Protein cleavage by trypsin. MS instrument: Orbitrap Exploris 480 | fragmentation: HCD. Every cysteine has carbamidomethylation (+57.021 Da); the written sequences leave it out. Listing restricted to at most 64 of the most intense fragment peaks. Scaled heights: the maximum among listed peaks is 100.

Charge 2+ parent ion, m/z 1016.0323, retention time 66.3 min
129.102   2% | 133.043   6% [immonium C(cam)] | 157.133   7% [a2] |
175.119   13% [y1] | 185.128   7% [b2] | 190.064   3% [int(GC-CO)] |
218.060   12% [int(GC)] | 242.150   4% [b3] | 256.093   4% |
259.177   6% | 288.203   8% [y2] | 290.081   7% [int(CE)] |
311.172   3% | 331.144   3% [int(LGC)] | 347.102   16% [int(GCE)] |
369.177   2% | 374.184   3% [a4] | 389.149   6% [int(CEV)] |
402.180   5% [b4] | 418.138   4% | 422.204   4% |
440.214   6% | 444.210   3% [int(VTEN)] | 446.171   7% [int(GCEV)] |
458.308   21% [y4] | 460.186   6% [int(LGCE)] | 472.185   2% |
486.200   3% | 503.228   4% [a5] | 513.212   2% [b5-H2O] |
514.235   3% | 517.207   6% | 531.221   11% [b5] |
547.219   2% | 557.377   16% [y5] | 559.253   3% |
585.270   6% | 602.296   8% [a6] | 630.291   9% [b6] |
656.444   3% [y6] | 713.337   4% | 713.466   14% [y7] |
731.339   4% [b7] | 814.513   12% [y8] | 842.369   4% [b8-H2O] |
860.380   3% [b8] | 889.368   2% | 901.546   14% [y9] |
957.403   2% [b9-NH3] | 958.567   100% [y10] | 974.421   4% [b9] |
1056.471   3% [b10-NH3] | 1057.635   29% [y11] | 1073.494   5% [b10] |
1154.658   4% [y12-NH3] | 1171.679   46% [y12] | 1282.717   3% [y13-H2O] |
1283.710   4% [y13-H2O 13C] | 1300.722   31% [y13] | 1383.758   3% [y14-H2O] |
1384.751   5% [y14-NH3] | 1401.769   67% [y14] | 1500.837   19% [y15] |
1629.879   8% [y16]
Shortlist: {"ALGCEVTENVGSTGVVGLLR": "99%"}
Backbone bonds with an ion: 17 of 19